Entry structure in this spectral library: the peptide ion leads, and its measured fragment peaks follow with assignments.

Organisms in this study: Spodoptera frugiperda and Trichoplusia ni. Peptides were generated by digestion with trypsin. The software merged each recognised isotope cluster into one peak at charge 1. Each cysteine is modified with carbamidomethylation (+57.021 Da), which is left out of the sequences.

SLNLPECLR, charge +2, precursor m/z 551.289
mz:110.072 | I:12
mz:112.087 | I:2 | id:immonium R-NH3
mz:115.087 | I:2
mz:116.071 | I:2
mz:119.050 | I:2
mz:120.081 | I:30
mz:128.107 | I:2
mz:129.066 | I:3
mz:129.103 | I:5
mz:130.086 | I:2
mz:133.043 | I:4 | id:immonium C(cam)
mz:136.076 | I:26
mz:141.102 | I:2
mz:143.118 | I:1
mz:147.113 | I:3
mz:155.118 | I:3
mz:157.109 | I:1 | id:y1-H2O
mz:158.093 | I:5 | id:y1-NH3
mz:169.097 | I:1
mz:173.129 | I:71 | id:a2
mz:175.119 | I:26 | id:y1
mz:177.102 | I:1
mz:183.113 | I:6 | id:b2-H2O
mz:183.149 | I:7 | id:int(LP-CO)
mz:185.165 | I:2
mz:186.123 | I:2
mz:187.108 | I:5
mz:187.144 | I:2
mz:199.108 | I:2 | id:int(PE-CO)
mz:199.181 | I:2
mz:200.140 | I:19 | id:int(LN-CO)
mz:201.124 | I:31 | id:b2
mz:207.113 | I:1
mz:211.144 | I:3 | id:int(LP)
mz:213.086 | I:1
mz:215.103 | I:3
mz:219.113 | I:2
mz:225.098 | I:2
mz:227.102 | I:4 | id:int(PE)
mz:228.134 | I:8 | id:int(LN)
mz:235.105 | I:2
mz:240.098 | I:1
mz:241.191 | I:1
mz:246.127 | I:4 | id:int(CL-CO)
mz:258.107 | I:2
mz:267.117 | I:2
mz:274.123 | I:2 | id:int(CL)
mz:276.134 | I:2
mz:283.143 | I:2
mz:287.173 | I:2 | id:a3
mz:288.203 | I:3 | id:y2
mz:296.104 | I:3
mz:297.156 | I:3 | id:b3-H2O
mz:305.160 | I:2
mz:315.166 | I:23 | id:b3
mz:322.186 | I:1
mz:382.182 | I:1
mz:383.229 | I:2
mz:387.133 | I:7 | id:int(PEC)
mz:399.211 | I:5
mz:409.209 | I:2
mz:428.253 | I:2 | id:b4
mz:431.208 | I:4 | id:y3-NH3
mz:448.234 | I:10 | id:y3
mz:496.252 | I:3
mz:500.218 | I:3 | id:int(LPEC)
mz:528.253 | I:4
mz:535.300 | I:8
mz:560.257 | I:1
mz:577.277 | I:6 | id:y4
mz:583.323 | I:1
mz:609.336 | I:3
mz:614.297 | I:2
mz:639.291 | I:1
mz:656.313 | I:2 | id:y5-H2O
mz:657.303 | I:8 | id:y5-NH3
mz:659.294 | I:5
mz:664.343 | I:7
mz:673.330 | I:2
mz:674.329 | I:100 | id:y5
mz:702.355 | I:1
mz:761.358 | I:2
mz:770.387 | I:1 | id:y6-NH3
mz:779.363 | I:2
mz:779.369 | I:4
mz:786.418 | I:1
mz:787.414 | I:14 | id:y6
mz:817.385 | I:4
mz:822.354 | I:6
mz:827.404 | I:6
mz:878.442 | I:4
mz:884.432 | I:8 | id:y7-NH3
mz:886.479 | I:1
mz:901.456 | I:25 | id:y7
mz:953.395 | I:2
mz:989.467 | I:1
mz:1007.481 | I:5
mz:1024.508 | I:2
mz:1117.520 | I:1
mz:1135.536 | I:3
Confidence: confident, 99%

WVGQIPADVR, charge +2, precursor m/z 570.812
mz:120.081 | I:1
mz:129.103 | I:2
mz:130.065 | I:5
mz:132.081 | I:1
mz:136.076 | I:1
mz:159.092 | I:15 | id:immonium W
mz:170.060 | I:6
mz:175.119 | I:5 | id:y1
mz:178.234 | I:6
mz:186.087 | I:4 | id:int(GQ)
mz:186.128 | I:6
mz:187.087 | I:6
mz:193.096 | I:1
mz:213.139 | I:2
mz:221.091 | I:1
mz:241.133 | I:15
mz:255.145 | I:4
mz:258.161 | I:45 | id:a2
mz:269.129 | I:4
mz:274.188 | I:40 | id:y2
mz:284.126 | I:2 | id:int(PAD)
mz:285.157 | I:2 | id:int(VGQ)
mz:286.156 | I:10 | id:b2
mz:298.155 | I:2
mz:299.173 | I:2 | id:int(GQI)
mz:312.167 | I:5
mz:324.270 | I:1
mz:326.150 | I:4
mz:343.176 | I:4 | id:b3
mz:360.202 | I:1
mz:426.209 | I:1
mz:442.278 | I:5
mz:452.107 | I:1
mz:454.209 | I:3 | id:b4-NH3
mz:471.233 | I:3 | id:b4
mz:489.255 | I:4
mz:501.316 | I:2
mz:507.262 | I:7
mz:539.296 | I:1 | id:y5-H2O
mz:540.281 | I:3 | id:y5-NH3
mz:553.319 | I:3
mz:554.292 | I:1
mz:557.305 | I:47 | id:y5
mz:562.301 | I:1 | id:precursor-NH3²⁺
mz:617.771 | I:1
mz:651.323 | I:11
mz:670.390 | I:13 | id:y6
mz:728.451 | I:2
mz:764.408 | I:2
mz:798.447 | I:6 | id:y7
mz:821.430 | I:12
mz:838.446 | I:1 | id:y8-NH3
mz:839.449 | I:1 | id:y8-NH3 isotope
mz:841.518 | I:2
mz:855.469 | I:100 | id:y8
mz:920.499 | I:1
mz:954.540 | I:17 | id:y9
Confidence: confident, 99%

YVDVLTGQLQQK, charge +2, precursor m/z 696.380
mz:125.575 | I:1
mz:126.732 | I:1
mz:129.102 | I:3 | id:y1-H2O
mz:136.065 | I:3
mz:136.076 | I:67 | id:immonium Y
mz:144.146 | I:1
mz:147.113 | I:6 | id:y1
mz:149.361 | I:2
mz:165.080 | I:2
mz:167.807 | I:1
mz:169.947 | I:2
mz:178.212 | I:10
mz:186.087 | I:2 | id:int(GQ)
mz:187.108 | I:13 | id:int(VD-CO)
mz:215.103 | I:8 | id:int(VD)
mz:215.139 | I:2 | id:int(LT)
mz:235.144 | I:100 | id:a2
mz:240.134 | I:2
mz:242.151 | I:2 | id:int(QL)
mz:249.161 | I:3
mz:257.162 | I:3 | id:y2-H2O
mz:258.146 | I:10 | id:y2-NH3
mz:263.140 | I:35 | id:b2
mz:275.172 | I:7 | id:y2
mz:277.156 | I:2
mz:287.136 | I:8 | id:int(TGQ)
mz:299.647 | I:2
mz:314.172 | I:7 | id:int(VDV)
mz:328.187 | I:10 | id:int(DVL)
mz:378.166 | I:94 | id:b3
mz:385.219 | I:8 | id:y3-H2O
mz:386.206 | I:14 | id:y3-NH3
mz:400.219 | I:9 | id:int(LTGQ)
mz:403.231 | I:10 | id:y3
mz:411.221 | I:2
mz:429.230 | I:3
mz:446.232 | I:2
mz:449.242 | I:13 | id:a4
mz:477.232 | I:12 | id:b4
mz:491.254 | I:6
mz:502.250 | I:2
mz:516.315 | I:16 | id:y4
mz:528.289 | I:6
mz:627.341 | I:2 | id:y5-NH3
mz:641.362 | I:3
mz:644.375 | I:4 | id:y5
mz:684.377 | I:2 | id:y6-NH3
mz:701.393 | I:46 | id:y6
mz:727.397 | I:4
mz:784.413 | I:2
mz:785.418 | I:6 | id:y7-NH3
mz:802.443 | I:89 | id:y7
mz:897.503 | I:2
mz:898.513 | I:8
mz:915.524 | I:89 | id:y8
mz:1014.588 | I:20 | id:y9
mz:1015.606 | I:10
mz:1111.618 | I:3 | id:y10-H2O
mz:1112.593 | I:7 | id:y10-NH3
mz:1129.623 | I:94 | id:y10
mz:1228.684 | I:3 | id:y11
Confidence: confident, 99%

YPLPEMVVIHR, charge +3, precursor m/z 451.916
mz:120.080 | I:1
mz:136.076 | I:47 | id:immonium Y
mz:147.044 | I:3
mz:156.592 | I:2 | id:y2²⁺
mz:171.149 | I:1
mz:175.119 | I:23 | id:y1
mz:183.150 | I:27 | id:int(PL-CO)
mz:185.165 | I:1
mz:199.108 | I:14 | id:int(PE-CO)
mz:203.120 | I:1
mz:211.144 | I:13 | id:int(PL)
mz:213.136 | I:4 | id:y3²⁺
mz:227.103 | I:27 | id:int(PE)
mz:233.129 | I:12 | id:a2
mz:251.150 | I:2 | id:int(IH)
mz:252.147 | I:3
mz:261.092 | I:1 | id:int(EM)
mz:261.123 | I:15 | id:b2
mz:295.150 | I:7 | id:y2-NH3
mz:312.177 | I:28 | id:y2
mz:327.515 | I:2 | id:y8³⁺
mz:340.187 | I:2 | id:int(LPE)
mz:358.144 | I:22 | id:int(PEM)
mz:374.208 | I:7 | id:b3
mz:408.237 | I:3 | id:y3-NH3
mz:425.262 | I:62 | id:y3
mz:429.218 | I:4
mz:437.241 | I:8 | id:int(PLPE)
mz:457.213 | I:13 | id:int(PEMV)
mz:471.254 | I:3
mz:473.261 | I:1
mz:481.764 | I:1 | id:y8-H2O²⁺
mz:507.303 | I:3 | id:y4-NH3
mz:521.207 | I:2
mz:524.331 | I:88 | id:y4
mz:556.281 | I:4 | id:int(PEMVV)
mz:568.279 | I:8 | id:int(PLPEM)
mz:572.312 | I:2 | id:a5
mz:600.303 | I:24 | id:b5
mz:623.400 | I:33 | id:y5
mz:655.347 | I:8
mz:667.349 | I:7 | id:int(PLPEMV)
mz:669.359 | I:1
mz:703.353 | I:5 | id:a6
mz:731.345 | I:19 | id:b6
mz:754.440 | I:47 | id:y6
mz:802.411 | I:4
mz:806.414 | I:1
mz:830.413 | I:7 | id:b7
mz:866.474 | I:2
mz:883.486 | I:32 | id:y7
mz:885.485 | I:3
mz:980.535 | I:100 | id:y8
mz:1093.617 | I:5 | id:y9
Confidence: confident, 98%

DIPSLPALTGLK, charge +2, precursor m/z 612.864
mz:147.113 | I:2 | id:y1
mz:157.097 | I:5 | id:int(PS-CO)
mz:167.082 | I:11 | id:int(PS-H2O)
mz:185.092 | I:18 | id:int(PS)
mz:201.124 | I:33 | id:a2
mz:229.119 | I:5 | id:b2
mz:252.171 | I:2
mz:270.181 | I:1
mz:280.167 | I:21
mz:298.177 | I:9 | id:a3
mz:299.059 | I:1
mz:317.219 | I:2 | id:y3
mz:355.071 | I:2
mz:356.071 | I:2
mz:357.068 | I:7
mz:383.229 | I:1 | id:int(PALT)
mz:395.187 | I:1
mz:413.204 | I:1 | id:b4
mz:418.267 | I:5 | id:y4
mz:440.251 | I:2 | id:int(PALTG)
mz:525.341 | I:1
mz:531.352 | I:3 | id:y5
mz:553.336 | I:4 | id:int(PALTGL)
mz:602.391 | I:3 | id:y6
mz:681.433 | I:2 | id:y7-H2O
mz:699.441 | I:100 | id:y7
mz:812.525 | I:23 | id:y8
mz:881.547 | I:2 | id:y9-H2O
mz:899.557 | I:35 | id:y9
mz:909.543 | I:4
mz:978.597 | I:1 | id:y10-H2O
mz:978.613 | I:1
mz:996.610 | I:95 | id:y10
Confidence: confident, 99%

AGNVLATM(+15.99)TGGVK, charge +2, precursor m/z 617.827
mz:120.506 | I:5
mz:127.749 | I:6
mz:132.372 | I:5
mz:136.703 | I:5
mz:147.113 | I:7 | id:y1
mz:147.385 | I:7
mz:147.398 | I:34
mz:147.421 | I:15
mz:173.128 | I:15
mz:186.124 | I:8
mz:217.068 | I:7
mz:237.463 | I:7
mz:243.108 | I:66 | id:b3
mz:246.183 | I:7 | id:y2
mz:297.156 | I:14
mz:314.183 | I:40 | id:a4
mz:342.178 | I:32 | id:b4
mz:410.241 | I:16
mz:599.634 | I:9
mz:709.351 | I:15 | id:y7
mz:716.395 | I:36 | id:y8-CH4SO
mz:780.392 | I:95 | id:y8
mz:792.400 | I:8
mz:829.478 | I:51 | id:y9-CH4SO
mz:893.473 | I:100 | id:y9
mz:1035.475 | I:29
mz:1095.470 | I:9
Confidence: confident, 99%